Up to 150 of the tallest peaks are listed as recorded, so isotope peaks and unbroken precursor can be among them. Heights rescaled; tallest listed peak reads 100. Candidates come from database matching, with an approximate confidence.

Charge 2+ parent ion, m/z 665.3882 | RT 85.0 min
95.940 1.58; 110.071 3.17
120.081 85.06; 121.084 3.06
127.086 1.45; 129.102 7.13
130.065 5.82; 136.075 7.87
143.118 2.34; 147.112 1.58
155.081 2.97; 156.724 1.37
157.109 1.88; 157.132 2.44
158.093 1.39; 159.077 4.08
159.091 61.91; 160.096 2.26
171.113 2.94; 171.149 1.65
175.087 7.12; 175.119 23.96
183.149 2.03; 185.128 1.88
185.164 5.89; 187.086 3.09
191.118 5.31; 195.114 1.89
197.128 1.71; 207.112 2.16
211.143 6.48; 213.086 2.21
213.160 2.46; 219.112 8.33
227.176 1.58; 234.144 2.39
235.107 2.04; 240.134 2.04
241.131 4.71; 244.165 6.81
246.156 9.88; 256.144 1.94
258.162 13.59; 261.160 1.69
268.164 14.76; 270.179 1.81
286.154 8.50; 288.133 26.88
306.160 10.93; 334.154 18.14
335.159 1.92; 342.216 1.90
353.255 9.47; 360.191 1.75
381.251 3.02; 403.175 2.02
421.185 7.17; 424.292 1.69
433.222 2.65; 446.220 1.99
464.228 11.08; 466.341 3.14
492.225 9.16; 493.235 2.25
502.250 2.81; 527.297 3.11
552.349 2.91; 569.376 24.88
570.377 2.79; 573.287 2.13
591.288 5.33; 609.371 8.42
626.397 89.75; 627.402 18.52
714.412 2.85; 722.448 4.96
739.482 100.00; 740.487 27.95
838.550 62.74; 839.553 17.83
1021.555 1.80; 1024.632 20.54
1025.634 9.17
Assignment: ASFWVLGPLIAR (99%)
Calculated monoisotopic mass: 1328.7605 Da
Precursor mass error: +1.0 ppm
Bonds covered: 8 of 11
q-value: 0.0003
Neutral mass: 1328.762 Da
Stretches of unproven order: A1-S2, P8-I10
Fragment matches:
* 739.482 = y7
* 626.397 = y6
* 120.081 = imm(F)
* 838.550 = y8
* 159.091 = imm(W)
* 740.487 = y7+i
* 288.133 = b3-H2O
* 569.376 = y5
* 175.119 = y1
* 1024.632 = y9
* 627.402 = y6+i
* 334.154 = internal-FW
* 839.553 = y8+i
* 268.164 = internal-LGP
* 258.162 = internal-WV-CO
* 464.228 = a4
* 306.160 = internal-FW-CO
* 246.156 = y2
* 1025.634 = y9+i
* 492.225 = b4
* 286.154 = internal-WV
* 609.371 = y6-NH3
* 421.185 = internal-SFW
* 211.143 = internal-PL
* 185.164 = internal-VL-CO
* 591.288 = b5
* 722.448 = y7-NH3
* 159.077 = b2
* 121.084 = imm(F)+i
* 381.251 = internal-LGPL
* 155.081 = internal-GP
* 171.113 = internal-LG
* 552.349 = y5-NH3
* 570.377 = y5+i
* 433.222 = internal-FWV
* 213.160 = internal-VL
* 157.132 = internal-IA-CO
* 143.118 = internal-LG-CO
* 160.096 = imm(W)+i
* 207.112 = internal-SF-CO
* 573.287 = b5-H2O
* 235.107 = internal-SF
* 183.149 = internal-PL-CO
* 403.175 = internal-SFW-H2O
* 335.159 = internal-FW+i
* 342.216 = y3-NH3
* 157.109 = y1-H2O
* 185.128 = internal-IA
* 270.179 = internal-VLG
* 227.176 = internal-LI
* 127.086 = internal-GP-CO
* 158.093 = y1-NH3

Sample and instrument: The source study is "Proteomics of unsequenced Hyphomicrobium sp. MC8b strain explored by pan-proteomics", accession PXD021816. Derived from Hyphomicrobium sp. MC8b. Protease for the digest: trypsin. Mass spectrometer: Q Exactive HF.